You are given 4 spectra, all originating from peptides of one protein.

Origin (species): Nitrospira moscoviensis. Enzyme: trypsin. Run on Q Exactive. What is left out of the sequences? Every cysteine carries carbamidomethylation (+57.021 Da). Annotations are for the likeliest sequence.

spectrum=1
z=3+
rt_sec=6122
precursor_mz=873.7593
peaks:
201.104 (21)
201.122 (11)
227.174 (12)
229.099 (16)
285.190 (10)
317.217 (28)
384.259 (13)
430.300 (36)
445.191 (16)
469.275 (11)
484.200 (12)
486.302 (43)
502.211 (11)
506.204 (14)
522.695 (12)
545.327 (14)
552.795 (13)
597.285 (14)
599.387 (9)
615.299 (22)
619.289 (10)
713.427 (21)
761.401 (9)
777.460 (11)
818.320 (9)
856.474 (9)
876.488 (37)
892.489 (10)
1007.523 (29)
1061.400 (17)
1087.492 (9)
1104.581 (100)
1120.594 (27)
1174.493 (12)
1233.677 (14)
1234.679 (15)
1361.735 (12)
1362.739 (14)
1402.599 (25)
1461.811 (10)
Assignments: y4 (486.302), y5 +I (599.387), y6 +N (713.427), y7 +Y (876.488), y8 +M (1007.523), y9 +P (1104.581), y9++ (552.795), b6 (818.320), b8 +QD (1061.400), b9 +L (1174.493), b11 +LD (1402.599), y4-NH3 (469.275), b8-NH3++ (522.695), internal PM-CO (201.104), internal LL (227.174), internal PM (229.099), internal PMYN (506.204), internal PMYNI (619.289)
Likeliest peptide: WEMAHYQDLLDIPMYNIPTIR (prob. 0.99)
Probably co-isolated: KGVVQILDDLAALAYR (2+, m/z 873.00): b3 (285.190), b4 (384.259), y7 (777.460), y8 (892.489), y10 (1120.594), y11 (1233.677), y12 (1361.735)

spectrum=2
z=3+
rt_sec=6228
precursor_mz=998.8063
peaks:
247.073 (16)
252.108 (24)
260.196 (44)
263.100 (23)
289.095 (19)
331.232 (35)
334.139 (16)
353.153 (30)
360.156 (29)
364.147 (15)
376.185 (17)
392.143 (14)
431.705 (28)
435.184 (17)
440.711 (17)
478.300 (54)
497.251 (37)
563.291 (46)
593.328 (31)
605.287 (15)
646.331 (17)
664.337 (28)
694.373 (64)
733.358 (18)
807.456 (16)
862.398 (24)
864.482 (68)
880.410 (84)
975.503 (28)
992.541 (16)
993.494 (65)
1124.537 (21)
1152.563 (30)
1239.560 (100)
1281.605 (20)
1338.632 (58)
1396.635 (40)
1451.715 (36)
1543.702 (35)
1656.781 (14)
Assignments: y2 +IK (260.196), y3 +A (331.232), y4 +F (478.300), y5 +D (593.328), y6 +T (694.373), y7 +I (807.456), y8 +G (864.482), y9 +Q (992.541), y10 +C (1152.563), y11 +E (1281.605), y12 +D (1396.635), y13 +F (1543.702), y14 +L (1656.781), b2 +HN (252.108), b3 +T (353.153), b5 +PI (563.291), b6 +T (664.337), b7++ +S (376.185), b8 +E (880.410), b8++ (440.711), b9 +L (993.494), b9++ (497.251), b10 +M (1124.537), b11 +D (1239.560), b12 +V (1338.632), b13 +L (1451.715), b6-H2O (646.331), b7-H2O (733.358), b8-H2O (862.398), b8-H2O++ (431.705), internal MD (247.073), internal FD (263.100), internal CQ (289.095), internal DFA (334.139), internal LMD (360.156), internal TDF (364.147), internal FDE (392.143), internal TDFA (435.184)
Likeliest peptide: HNTPITSELMDVLFDECQGITDFAIK (prob. 0.99)

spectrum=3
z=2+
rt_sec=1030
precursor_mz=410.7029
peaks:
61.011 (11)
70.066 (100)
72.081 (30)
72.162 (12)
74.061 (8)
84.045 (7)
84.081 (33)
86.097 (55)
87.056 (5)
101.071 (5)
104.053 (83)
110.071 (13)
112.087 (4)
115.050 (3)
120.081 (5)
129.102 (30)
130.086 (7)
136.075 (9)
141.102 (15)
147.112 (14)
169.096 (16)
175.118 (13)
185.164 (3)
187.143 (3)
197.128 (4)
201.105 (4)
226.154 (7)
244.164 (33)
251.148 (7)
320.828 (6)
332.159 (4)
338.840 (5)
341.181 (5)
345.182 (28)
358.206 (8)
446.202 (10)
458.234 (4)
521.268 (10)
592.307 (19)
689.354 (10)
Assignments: y1 +K (147.112), y2 +P (244.164), y3 +N (358.206), y4 +Y (521.268), y5 +A (592.307), y6 +P (689.354), y6++ (345.182), y1-H2O (129.102), y1-NH3 (130.086), y2-H2O (226.154), y3-NH3 (341.181), a2 (201.105), internal PA-CO (141.102), internal PA (169.096), internal PAY (332.159), internal PAYN (446.202), imm(P) (70.066), imm(K-NH3) (84.081), imm(N) (87.056), imm(M) (104.053), imm(Y) (136.075)
Likeliest peptide: MPAYNPK (prob. 0.99)

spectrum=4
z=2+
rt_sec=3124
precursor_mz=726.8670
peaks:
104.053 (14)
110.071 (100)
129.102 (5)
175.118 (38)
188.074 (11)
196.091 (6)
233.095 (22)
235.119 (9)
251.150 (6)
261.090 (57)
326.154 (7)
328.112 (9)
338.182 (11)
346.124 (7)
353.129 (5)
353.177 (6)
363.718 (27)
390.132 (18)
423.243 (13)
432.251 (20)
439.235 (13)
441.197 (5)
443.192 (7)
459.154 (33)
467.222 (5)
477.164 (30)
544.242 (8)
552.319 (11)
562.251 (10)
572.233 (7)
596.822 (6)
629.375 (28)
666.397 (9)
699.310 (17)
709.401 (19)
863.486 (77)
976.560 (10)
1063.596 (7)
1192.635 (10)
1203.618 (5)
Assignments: y1 +R (175.118), y5 (629.375), y6++ +P (363.718), y7 +H (863.486), y7++ (432.251), y8 +I (976.560), y9 +S (1063.596), y10 +E (1192.635), y10++ (596.822), b2 +ME (261.090), b3 +E (390.132), b4 +S (477.164), y6-NH3 (709.401), b4-H2O (459.154), b5-H2O (572.233), a2 (233.095), internal HP (235.119), internal IH (251.150), internal PPM (326.154), internal EES-H2O (328.112), internal SIH (338.182), internal EES (346.124), internal PPMI (439.235), internal ESIH (467.222), internal PPMII (552.319), imm(M) (104.053), imm(H) (110.071)
Likeliest peptide: MEESIHPPMIIR (prob. 0.99)

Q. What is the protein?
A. Putative Tn7-like transposition protein C (NITMOv2_0118, A0A0K2G6J0).

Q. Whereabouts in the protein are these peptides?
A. MEESIHPPMIIR (1-12), WEMAHYQDLLDIPMYNIPTIR (16-36), MPAYNPK (54-60), HNTPITSELMDVLFDECQGITDFAIK (334-359).

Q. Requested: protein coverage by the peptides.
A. Covered residues: 66/530 (12%).